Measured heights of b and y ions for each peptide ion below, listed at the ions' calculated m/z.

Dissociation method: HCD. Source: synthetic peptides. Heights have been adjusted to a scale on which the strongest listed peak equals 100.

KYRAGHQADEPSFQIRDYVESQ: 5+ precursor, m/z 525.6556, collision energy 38
147.076,100% (y1)
234.108,37% (y2)
357.196,37% (b6^2)
421.225,47% (b7^2)
456.744,38% (b8^2)
514.257,100% (b9^2)
576.325,5% (b5)
578.778,83% (b10^2)
627.305,8% (b11^2)
667.329,42% (b17^3)
670.821,13% (b12^2)
713.384,30% (b6)
721.684,12% (b18^3)
841.443,7% (b7)
1000.490,16% (b17^2)
1009.495,7% (y8)
1027.507,11% (b9)
1082.022,6% (b18^2)
1156.549,11% (b10)

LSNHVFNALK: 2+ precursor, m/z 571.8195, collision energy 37
147.113,100% (y1)
201.123,14% (b2)
260.197,34% (y2)
276.150,1% (b5^2)
315.166,3% (b3)
331.234,17% (y3)
349.685,1% (b6^2)
406.706,11% (b7^2)
414.740,42% (y7^2)
442.225,5% (b8^2)
445.277,18% (y4)
452.225,39% (b4)
471.761,13% (y8^2)
515.277,24% (y9^2)
551.294,42% (b5)
592.345,57% (y5)
691.414,44% (y6)
698.362,15% (b6)
812.405,39% (b7)
828.473,18% (y7)
883.442,71% (b8)
942.516,7% (y8)
996.526,6% (b9)
1029.548,5% (y9)

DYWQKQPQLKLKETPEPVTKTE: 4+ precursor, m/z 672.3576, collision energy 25
148.060,6% (y1)
249.108,10% (y2)
279.098,9% (b2)
337.690,54% (y6^2)
377.203,5% (y3)
425.198,2% (b6^2)
450.737,17% (y8^2)
465.177,5% (b3)
478.251,11% (y4)
501.261,4% (y9^2)
537.754,2% (b8^2)
577.319,5% (y5)
593.235,3% (b4)
596.321,3% (b14^3)
613.347,9% (y16^3)
628.672,4% (b15^3)
629.830,1% (y11^2)
656.033,4% (y17^3)
671.686,100% (b16^3)
674.372,64% (y6)
686.372,3% (y12^2)
698.732,14% (y18^3)
704.037,8% (b17^3)
721.330,3% (b5)
737.060,5% (b18^3)
741.418,14% (y19^3)
750.419,5% (y13^2)
770.742,2% (b19^3)
778.933,2% (b12^2)
803.444,25% (y20^3)
806.961,5% (y14^2)
813.441,6% (b20^3)
843.454,4% (b13^2)
847.123,2% (b21^3)
849.389,9% (b6)
893.978,19% (b14^2)
900.467,6% (y8)
919.517,6% (y16^2)
1007.026,21% (b16^2)
1187.584,1% (b9)

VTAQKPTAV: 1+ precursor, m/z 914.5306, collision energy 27
201.123,31% (b2)
387.224,32% (y4)
400.219,100% (b4)
515.319,52% (y5)
528.314,94% (b5)
643.377,18% (y6)
714.414,26% (y7)
797.452,65% (b8)

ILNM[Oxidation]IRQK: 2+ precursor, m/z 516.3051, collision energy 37
147.113,8% (y1)
227.175,36% (b2)
275.171,4% (y2)
341.218,14% (b3)
346.200,8% (y5^2)
379.223,1% (b6^2)
403.221,36% (y6^2)
431.272,27% (y3)
459.763,42% (y7^2)
488.254,4% (b4)
544.357,35% (y4)
691.392,25% (y5)
757.439,3% (b6)
805.435,100% (y6)
885.497,2% (b7)
918.519,27% (y7)

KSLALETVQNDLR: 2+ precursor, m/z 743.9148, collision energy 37
175.119,23% (y1)
216.134,8% (b2)
288.203,100% (y2)
329.218,6% (b3)
400.255,11% (b4)
403.230,4% (y3)
513.340,7% (b5)
517.273,6% (y4)
642.382,4% (b6)
645.331,14% (y5)
743.430,14% (b7)
744.400,38% (y6)
842.498,2% (b8)
845.448,42% (y7)
974.490,52% (y8)
1087.574,44% (y9)
1158.611,41% (y10)
1199.627,1% (b11)
1271.695,20% (y11)
1358.727,30% (y12)

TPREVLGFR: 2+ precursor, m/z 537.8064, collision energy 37
175.119,100% (y1)
199.108,6% (b2)
292.164,1% (b5^2)
322.187,5% (y2)
355.209,7% (b3)
379.209,34% (y3)
438.756,20% (y7^2)
484.251,8% (b4)
487.283,56% (y8^2)
492.293,50% (y4)
583.320,12% (b5)
591.361,55% (y5)
696.404,21% (b6)
720.404,89% (y6)
753.425,38% (b7)
900.494,19% (b8)

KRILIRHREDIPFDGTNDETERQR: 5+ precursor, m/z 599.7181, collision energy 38
175.119,32% (y1)
230.143,6% (y3^2)
303.178,6% (y2)
345.188,8% (y5^2)
390.782,3% (b6^2)
401.591,4% (b9^3)
409.709,22% (y6^2)
439.934,100% (b10^3)
467.223,4% (y7^2)
477.628,4% (b11^3)
509.979,4% (b12^3)
524.244,4% (y8^2)
588.321,4% (y4)
597.344,9% (b14^3)
603.279,30% (y10^2)
616.352,3% (b15^3)
659.397,7% (b10^2)
660.792,13% (y11^2)
726.391,6% (b18^3)
734.327,10% (y12^2)
782.853,14% (y13^2)
818.411,5% (y6)
839.395,7% (y14^2)